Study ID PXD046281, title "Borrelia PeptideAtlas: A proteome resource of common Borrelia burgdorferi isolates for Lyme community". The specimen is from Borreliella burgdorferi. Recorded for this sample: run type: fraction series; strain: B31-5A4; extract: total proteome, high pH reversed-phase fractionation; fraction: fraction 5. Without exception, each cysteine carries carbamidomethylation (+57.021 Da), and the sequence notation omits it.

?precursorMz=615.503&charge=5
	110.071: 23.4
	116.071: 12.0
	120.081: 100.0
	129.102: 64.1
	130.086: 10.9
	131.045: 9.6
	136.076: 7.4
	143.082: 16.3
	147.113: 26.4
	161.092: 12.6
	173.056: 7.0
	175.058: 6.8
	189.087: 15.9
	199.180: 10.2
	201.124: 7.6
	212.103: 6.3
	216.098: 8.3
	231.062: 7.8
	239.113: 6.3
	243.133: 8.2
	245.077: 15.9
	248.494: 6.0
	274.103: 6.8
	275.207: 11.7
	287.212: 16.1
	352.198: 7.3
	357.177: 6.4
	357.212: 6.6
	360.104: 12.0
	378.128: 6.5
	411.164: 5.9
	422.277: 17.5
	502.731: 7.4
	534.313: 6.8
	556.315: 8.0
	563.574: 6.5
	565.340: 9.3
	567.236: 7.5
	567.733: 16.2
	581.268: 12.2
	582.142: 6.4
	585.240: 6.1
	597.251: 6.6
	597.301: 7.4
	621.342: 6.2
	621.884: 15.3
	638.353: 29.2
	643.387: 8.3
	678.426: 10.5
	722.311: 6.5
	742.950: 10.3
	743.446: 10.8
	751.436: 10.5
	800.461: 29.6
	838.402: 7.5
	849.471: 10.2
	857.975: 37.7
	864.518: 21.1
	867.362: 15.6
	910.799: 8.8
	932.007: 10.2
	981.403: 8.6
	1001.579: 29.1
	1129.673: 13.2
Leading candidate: (+42.01)-STN(+0.98)GDTHLGGDNFDDEIIKHLISEFKK (confidence 0.65) / (+42.01)-STNGDTHLGGDNFDDEIIKHLISEFKK selected as M+1 (confidence 0.25) / (+42.01)-STNGDTHLGGDN(+0.98)FDDEIIKHLISEFKK (confidence 0.10)
Neutral mass: 3072.479 Da
Peaks accounted for (best match):
- y1, 147.113
- y2, 275.207
- y3, 422.277
- y5, 638.353
- y6, 751.436
- y7, 864.518
- y8, 1001.579
- y9, 1129.673
- y9(2+), 565.340
- y10(2+), 621.884
- y11(2+), 678.426
- y12(2+), 742.950
- y13(2+), 800.461
- y14(2+), 857.975
- y15(3+), 621.342
- y1-H2O, 129.102
- y1-NH3, 130.086
- internal N(+0.98)G, 173.056
- internal IS, 201.124
- internal DD, 231.062
- internal TH, 239.113
- internal EI, 243.133
- internal DE, 245.077
- internal TN(+0.98)G, 274.103
- internal THL, 352.198
- internal DDE, 360.104
- internal FDD, 378.128
- internal GDTH, 411.164
- immonium H, 110.071
- immonium F, 120.081
- y12(2+) iso1, 743.446